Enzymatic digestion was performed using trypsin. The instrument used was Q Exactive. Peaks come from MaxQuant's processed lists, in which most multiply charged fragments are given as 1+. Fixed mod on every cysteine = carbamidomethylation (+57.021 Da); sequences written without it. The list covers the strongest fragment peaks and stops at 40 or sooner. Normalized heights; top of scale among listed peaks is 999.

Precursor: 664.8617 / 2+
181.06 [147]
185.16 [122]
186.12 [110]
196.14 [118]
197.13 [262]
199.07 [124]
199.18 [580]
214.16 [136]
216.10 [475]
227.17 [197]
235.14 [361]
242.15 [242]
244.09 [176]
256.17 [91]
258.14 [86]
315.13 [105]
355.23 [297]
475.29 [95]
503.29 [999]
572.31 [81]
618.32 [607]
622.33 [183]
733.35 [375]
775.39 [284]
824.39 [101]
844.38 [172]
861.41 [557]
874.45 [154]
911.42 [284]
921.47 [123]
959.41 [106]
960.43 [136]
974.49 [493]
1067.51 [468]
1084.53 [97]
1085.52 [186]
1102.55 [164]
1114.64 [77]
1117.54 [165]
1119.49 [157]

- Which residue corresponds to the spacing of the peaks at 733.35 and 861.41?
  With a residue mass of 128.06, glutamine (Q) matches the gap of 128.06.

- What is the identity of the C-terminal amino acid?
  Arginine, R.

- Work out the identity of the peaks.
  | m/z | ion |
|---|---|
| 503.29 | y5 |
| 618.32 | y6 |
| 199.18 | a2 |
| 861.41 | y8 |
| 974.49 | y9 |
| 216.10 | int GTG |
| 733.35 | y7 |
| 355.23 | b3 |
| 242.15 | int IQ |
| 227.17 | b2 |
| 1085.52 | y10-NH3 |
| 244.09 | int QD |
| 844.38 | y8-NH3 |
| 1102.55 | y10 |
| 214.16 | int IQ-CO |
| 1084.53 | y10-H2O |

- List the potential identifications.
  LIQIQDN(deam)GTGIR (99%)

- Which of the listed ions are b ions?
  b2 and b3.

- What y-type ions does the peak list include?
  y5, y6, y7, y8, y9 and y10.